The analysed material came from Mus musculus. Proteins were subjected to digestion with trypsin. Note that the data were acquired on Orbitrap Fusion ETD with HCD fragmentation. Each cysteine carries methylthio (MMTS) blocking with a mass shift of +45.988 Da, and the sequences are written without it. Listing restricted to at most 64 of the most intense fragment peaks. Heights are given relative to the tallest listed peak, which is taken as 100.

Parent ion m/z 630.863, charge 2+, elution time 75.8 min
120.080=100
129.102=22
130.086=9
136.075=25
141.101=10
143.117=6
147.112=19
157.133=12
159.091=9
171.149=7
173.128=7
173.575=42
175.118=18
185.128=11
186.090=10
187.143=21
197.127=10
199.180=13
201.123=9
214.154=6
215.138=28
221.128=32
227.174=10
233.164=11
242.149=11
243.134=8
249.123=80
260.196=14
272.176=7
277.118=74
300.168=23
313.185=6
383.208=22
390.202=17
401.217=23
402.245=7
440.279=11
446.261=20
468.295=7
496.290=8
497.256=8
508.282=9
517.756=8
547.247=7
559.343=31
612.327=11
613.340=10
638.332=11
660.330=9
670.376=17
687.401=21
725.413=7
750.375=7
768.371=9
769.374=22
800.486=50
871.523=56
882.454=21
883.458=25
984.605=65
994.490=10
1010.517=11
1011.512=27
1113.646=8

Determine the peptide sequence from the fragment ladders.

The precursor at m/z 630.863 with charge 2+ has a neutral mass of 1259.711 Da.

y ladder as read from the C-terminus, with water plus a proton (19.018) as the base:
y1 147.112: +128.094 = K
y2 260.196: +113.084 = L/I
y ion 446.261: +186.065 = perhaps W, or A + D, or E + G (order unknown)
y ion 559.343: +113.082 = L/I
y ion 687.401: +128.058 = Q
y ion 800.486: +113.085 = L/I
y ion 871.523: +71.037 = A
y ion 984.605: +113.082 = L/I
y ion 1113.646: +129.041 = E
How far from the last y ion to MH+? 147.07 = F

b series, read from the N-terminus, starting from a proton (1.007):
b2 277.118: +276.111 = perhaps E + F (order unknown)
b3 390.202: +113.084 = L/I

Putting the steps together: FELALQL[186.065]LK. This is not a full sequence. L is written for L/I.

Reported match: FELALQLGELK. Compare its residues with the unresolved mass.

GE weighs 186.064, for the gap of 186.065.
The whole peptide comes to 1259.713 Da, against 1259.711 measured.

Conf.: 99%
Assigned peaks: 120.080 Imm-F, 129.102 y1-H2O, 130.086 y1-NH3, 147.112 y1, 157.133 internal LA-CO, 185.128 internal LA, 214.154 internal LQ-CO, 215.138 internal EL-CO, 242.149 internal LQ, 243.134 internal EL, 249.123 a2, 260.196 y2, 277.118 b2, 313.185 internal ALQ, 390.202 b3, 446.261 y4, 559.343 y5, 670.376 y6-NH3, 687.401 y6, 800.486 y7, 871.523 y8, 984.605 y9, 1113.646 y10